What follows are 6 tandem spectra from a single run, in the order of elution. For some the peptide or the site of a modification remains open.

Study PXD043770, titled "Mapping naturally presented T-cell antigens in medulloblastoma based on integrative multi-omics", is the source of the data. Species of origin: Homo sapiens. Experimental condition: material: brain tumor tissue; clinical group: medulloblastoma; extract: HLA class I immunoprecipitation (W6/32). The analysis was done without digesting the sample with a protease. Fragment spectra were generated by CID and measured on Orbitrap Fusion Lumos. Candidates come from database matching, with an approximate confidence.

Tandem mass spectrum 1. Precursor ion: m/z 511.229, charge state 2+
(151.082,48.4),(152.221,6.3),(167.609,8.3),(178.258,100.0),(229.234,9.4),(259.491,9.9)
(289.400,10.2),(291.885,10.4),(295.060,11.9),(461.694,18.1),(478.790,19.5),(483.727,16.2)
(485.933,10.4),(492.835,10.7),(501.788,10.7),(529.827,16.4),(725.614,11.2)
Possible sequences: no confident match

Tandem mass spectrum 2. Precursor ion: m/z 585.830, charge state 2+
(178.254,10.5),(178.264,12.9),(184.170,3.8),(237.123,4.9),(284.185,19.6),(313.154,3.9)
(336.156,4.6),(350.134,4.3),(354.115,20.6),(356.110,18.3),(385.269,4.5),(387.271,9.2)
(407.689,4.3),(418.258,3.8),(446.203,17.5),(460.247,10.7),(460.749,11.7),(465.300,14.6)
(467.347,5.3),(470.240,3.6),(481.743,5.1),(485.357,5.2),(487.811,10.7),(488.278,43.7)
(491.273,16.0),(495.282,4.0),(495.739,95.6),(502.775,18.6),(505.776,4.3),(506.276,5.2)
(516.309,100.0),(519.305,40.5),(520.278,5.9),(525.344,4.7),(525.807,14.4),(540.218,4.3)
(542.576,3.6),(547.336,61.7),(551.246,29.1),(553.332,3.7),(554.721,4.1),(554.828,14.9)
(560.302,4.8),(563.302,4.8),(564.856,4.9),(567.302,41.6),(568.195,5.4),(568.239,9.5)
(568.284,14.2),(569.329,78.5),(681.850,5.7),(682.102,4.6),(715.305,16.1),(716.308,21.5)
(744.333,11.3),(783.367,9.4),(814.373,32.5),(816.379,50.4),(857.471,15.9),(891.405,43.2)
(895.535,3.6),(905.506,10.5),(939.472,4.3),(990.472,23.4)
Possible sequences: no peptide assigned

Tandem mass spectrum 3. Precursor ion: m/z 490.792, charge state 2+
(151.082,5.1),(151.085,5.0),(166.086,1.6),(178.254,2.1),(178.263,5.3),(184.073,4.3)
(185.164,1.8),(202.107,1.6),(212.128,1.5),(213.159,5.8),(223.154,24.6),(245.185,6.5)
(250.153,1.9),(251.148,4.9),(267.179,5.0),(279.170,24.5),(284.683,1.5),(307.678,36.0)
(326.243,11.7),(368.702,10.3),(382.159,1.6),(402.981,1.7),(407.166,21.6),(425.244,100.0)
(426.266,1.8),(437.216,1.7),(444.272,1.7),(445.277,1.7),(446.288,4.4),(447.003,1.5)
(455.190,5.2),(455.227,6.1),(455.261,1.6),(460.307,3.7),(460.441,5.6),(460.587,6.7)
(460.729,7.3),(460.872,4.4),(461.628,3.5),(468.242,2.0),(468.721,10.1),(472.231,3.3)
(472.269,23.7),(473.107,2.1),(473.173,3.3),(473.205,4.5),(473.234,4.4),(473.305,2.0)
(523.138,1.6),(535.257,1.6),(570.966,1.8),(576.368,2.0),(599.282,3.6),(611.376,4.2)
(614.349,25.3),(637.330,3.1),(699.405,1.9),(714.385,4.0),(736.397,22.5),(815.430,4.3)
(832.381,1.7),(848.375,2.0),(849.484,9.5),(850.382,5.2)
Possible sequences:
1) HIGVTEVLL [more likely than not]
Matched peaks: 245.185 [y2+], 251.148 [b2+], 637.330 [b6+], 736.397 [b7+], 368.702 [b7++], 849.484 [b8+], 425.244 [b8++], 326.243 [y3-H2O+], 223.154 [a2+]

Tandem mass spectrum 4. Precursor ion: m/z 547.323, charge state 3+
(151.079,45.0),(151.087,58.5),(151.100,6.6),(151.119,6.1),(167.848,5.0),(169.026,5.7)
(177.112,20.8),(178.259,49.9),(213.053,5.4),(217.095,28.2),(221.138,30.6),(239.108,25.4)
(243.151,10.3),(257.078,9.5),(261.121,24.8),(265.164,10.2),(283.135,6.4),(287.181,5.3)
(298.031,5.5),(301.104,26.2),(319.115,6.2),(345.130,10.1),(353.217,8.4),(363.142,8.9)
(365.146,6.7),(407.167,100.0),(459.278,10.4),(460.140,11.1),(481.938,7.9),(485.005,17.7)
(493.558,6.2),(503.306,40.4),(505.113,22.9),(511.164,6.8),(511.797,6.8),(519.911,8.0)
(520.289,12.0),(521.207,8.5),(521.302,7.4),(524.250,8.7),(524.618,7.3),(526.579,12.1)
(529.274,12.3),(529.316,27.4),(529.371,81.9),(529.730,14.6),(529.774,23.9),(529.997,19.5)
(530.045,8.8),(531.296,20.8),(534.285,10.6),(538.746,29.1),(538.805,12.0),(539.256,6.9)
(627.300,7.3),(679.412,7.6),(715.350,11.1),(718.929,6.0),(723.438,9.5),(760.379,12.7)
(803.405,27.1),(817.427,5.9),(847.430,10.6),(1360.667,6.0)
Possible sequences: none found

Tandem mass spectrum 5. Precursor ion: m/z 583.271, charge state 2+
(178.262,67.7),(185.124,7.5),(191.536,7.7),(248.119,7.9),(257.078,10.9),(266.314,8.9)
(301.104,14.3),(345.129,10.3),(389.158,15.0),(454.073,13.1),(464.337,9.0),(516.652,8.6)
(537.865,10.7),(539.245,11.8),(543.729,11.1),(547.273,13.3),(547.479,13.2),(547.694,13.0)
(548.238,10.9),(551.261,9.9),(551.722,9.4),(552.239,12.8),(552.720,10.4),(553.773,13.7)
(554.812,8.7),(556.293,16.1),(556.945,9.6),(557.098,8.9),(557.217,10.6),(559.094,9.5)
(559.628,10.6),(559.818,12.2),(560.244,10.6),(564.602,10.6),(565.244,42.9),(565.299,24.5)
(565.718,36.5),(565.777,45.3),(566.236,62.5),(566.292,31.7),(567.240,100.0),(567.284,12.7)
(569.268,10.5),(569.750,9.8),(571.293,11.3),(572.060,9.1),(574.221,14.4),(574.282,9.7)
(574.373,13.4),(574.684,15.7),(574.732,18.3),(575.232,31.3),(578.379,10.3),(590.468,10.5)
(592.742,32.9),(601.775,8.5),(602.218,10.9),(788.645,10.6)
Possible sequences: no peptide assigned

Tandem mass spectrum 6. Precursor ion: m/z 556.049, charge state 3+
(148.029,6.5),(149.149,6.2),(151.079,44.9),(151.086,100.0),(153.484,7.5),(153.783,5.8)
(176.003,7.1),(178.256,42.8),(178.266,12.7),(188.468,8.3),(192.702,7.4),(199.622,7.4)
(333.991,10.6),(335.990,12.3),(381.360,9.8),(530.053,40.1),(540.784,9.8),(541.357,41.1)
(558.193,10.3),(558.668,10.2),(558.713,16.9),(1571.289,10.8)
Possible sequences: no reliable match